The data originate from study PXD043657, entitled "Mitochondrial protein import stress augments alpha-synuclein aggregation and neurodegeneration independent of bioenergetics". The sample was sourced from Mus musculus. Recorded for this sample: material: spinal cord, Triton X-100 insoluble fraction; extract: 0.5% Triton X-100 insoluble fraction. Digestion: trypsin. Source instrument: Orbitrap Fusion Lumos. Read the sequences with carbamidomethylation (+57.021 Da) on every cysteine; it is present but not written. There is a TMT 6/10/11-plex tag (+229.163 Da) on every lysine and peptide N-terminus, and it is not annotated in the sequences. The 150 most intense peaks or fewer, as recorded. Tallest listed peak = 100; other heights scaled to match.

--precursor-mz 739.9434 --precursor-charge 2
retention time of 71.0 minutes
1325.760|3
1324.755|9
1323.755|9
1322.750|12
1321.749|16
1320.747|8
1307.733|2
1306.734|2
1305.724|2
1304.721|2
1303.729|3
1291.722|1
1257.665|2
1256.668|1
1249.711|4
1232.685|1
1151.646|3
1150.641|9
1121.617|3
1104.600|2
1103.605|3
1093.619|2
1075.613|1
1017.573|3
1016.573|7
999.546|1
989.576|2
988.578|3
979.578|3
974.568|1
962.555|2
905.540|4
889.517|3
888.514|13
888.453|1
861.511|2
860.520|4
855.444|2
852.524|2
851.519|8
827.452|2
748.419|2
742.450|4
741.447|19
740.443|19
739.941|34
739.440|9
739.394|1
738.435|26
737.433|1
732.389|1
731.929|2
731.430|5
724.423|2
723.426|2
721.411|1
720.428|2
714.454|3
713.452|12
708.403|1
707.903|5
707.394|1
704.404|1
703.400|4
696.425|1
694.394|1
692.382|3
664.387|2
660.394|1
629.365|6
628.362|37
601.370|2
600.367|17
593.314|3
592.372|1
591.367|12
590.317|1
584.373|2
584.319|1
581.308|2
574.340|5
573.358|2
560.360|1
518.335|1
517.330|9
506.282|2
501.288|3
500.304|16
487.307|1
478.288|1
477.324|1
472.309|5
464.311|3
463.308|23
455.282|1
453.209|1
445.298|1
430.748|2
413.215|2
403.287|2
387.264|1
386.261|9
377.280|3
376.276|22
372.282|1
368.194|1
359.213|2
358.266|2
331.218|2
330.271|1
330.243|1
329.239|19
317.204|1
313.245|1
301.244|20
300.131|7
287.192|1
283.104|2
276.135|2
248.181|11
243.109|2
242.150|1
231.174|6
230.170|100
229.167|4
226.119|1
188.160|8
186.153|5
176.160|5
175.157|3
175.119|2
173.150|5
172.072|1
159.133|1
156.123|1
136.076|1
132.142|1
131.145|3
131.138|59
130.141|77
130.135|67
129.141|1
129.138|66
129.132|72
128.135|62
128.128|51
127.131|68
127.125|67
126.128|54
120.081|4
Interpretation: VGNQIFQSK
Est. probability: 0.99
Alternative assignments: nothing close
Elemental formula: C61[13C]8H113N15[15N]2O18
Theoretical neutral mass: 1477.8659 Da
Mass error: +4.3 ppm
Explained intensity: 79%
Bonds covered: 7 of 8
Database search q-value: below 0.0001
Protein's organism: Mus musculus
Stretches of unproven order: I5-F6
Fragment ions: 230.17 cleaved tag, 130.14 reporter ion, 129.13 reporter ion, 127.13 reporter ion, 130.14 reporter ion, 127.13 reporter ion, 129.14 reporter ion, 128.14 reporter ion, 131.14 reporter ion, 126.13 reporter ion, 128.13 reporter ion, 628.36 b4, 739.94 precursor++, 463.31 y2, 376.28 y1, 301.24 a1, 740.44 precursor++ M+1, 329.24 b1, 600.37 a4, 500.30 b3, 888.51 b6, 591.37 y3, 386.26 b2, 1150.64 y8, 851.52 y5, 300.13 GNQ internal, 1016.57 b7, 231.17 cleaved tag M+1, 629.37 b4 M+1, 472.31 a3, 574.34 y3-NH3, 731.43 precursor-NH3++, 860.52 a6, 120.08 immonium F, 1151.65 y8 M+1, 1103.61 b8, 988.58 a7, 889.52 b6 M+1, 979.58 y6, 377.28 y1 M+1, 464.31 y2 M+1, 1017.57 b7 M+1, 131.15 reporter ion, 413.22 GNQI internal, 731.93 precursor-NH3++ M+1, 852.52 y5 M+1, 243.11 NQ internal, 601.37 a4 M+1, 276.14 FQ internal, 989.58 a7 M+1, 358.27 a2, 1093.62 y7, 962.56 y6-NH3, 1104.60 b8 M+1, 573.36 y3-H2O, 720.43 y4-H2O, 592.37 y3 M+1, 1075.61 y7-H2O, 132.14 reporter ion M+1, 999.55 b7-NH3, 129.14 reporter ion, 445.30 y2-H2O, 172.07 GN internal, 242.15 QI internal, 721.41 y4-NH3, 387.26 b2 M+1, 330.24 b1 M+1